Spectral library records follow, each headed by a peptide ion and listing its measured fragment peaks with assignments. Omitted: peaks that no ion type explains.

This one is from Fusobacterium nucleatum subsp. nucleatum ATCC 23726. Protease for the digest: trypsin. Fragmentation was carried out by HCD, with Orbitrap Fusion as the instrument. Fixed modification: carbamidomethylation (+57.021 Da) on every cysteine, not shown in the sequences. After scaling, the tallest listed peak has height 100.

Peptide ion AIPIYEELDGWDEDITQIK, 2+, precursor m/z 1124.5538
157.134 34 a2
159.092 25 imm. W
185.129 21 b2
260.197 28 y2
282.182 35 b3
325.188 13 int(ITQ-H2O)
343.200 16 int(ITQ)
359.136 11 int(DGW)
360.105 16 int(DED)
370.246 24 y3-H2O
371.229 20 y3-NH3
372.179 10 int(EEL)
374.208 100 int(PIY)
388.257 19 y3
406.199 9 int(IYE)
422.157 65 int(YEE)
474.163 18 int(DGWD)
489.304 84 y4
503.251 78 int(PIYE)
535.241 16 int(IYEE)
546.184 15 int(WDED)
574.288 12 y9++
602.388 49 y5
632.294 78 int(PIYEE)
717.414 22 y6
745.379 30 int(PIYEEL)
816.412 12 b7
846.460 32 y7
961.486 30 y8
1147.565 25 y9
1204.586 61 y10
1301.604 9 y11-H2O
1302.587 16 y11-NH3
1319.613 95 y11
1432.696 34 y12
1561.737 12 y13
1562.741 13 y13 M+1
1690.785 12 y14
1853.843 11 y15
Confidence in the match: 99%

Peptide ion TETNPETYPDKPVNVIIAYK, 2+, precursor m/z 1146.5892
203.103 28 a2
213.087 19 b2-H2O
231.098 65 b2
310.140 44 int(PET-H2O)
310.177 67 y2
311.173 16 int(PVN)
314.135 26 b3-H2O
328.151 47 int(PET)
332.146 25 b3
341.146 9 int(NPE)
341.183 38 int(PDK)
381.214 54 y3
410.240 23 int(PVNV)
428.178 24 b4-H2O
442.195 18 int(ETNP)
446.189 24 b4
491.215 21 int(PETY)
494.298 32 y4
504.246 10 int(YPDK)
523.326 19 int(PVNVI)
525.232 12 b5-H2O
537.303 14 int(PDKPV)
543.240 10 b5
607.382 18 y5
636.409 11 int(PVNVII)
651.348 13 int(PDKPVN)
678.898 9 y12++
755.322 13 b7-H2O
773.338 12 b7
820.494 11 y7
918.385 16 b8-H2O
924.002 26 y16++
936.398 15 b8
1016.617 42 y9
1031.557 12 y18++
1144.709 23 y10
1259.729 9 y11
1356.792 100 y12
1519.856 24 y13
1620.896 16 y14
1847.000 15 y16
Confidence in the match: 99%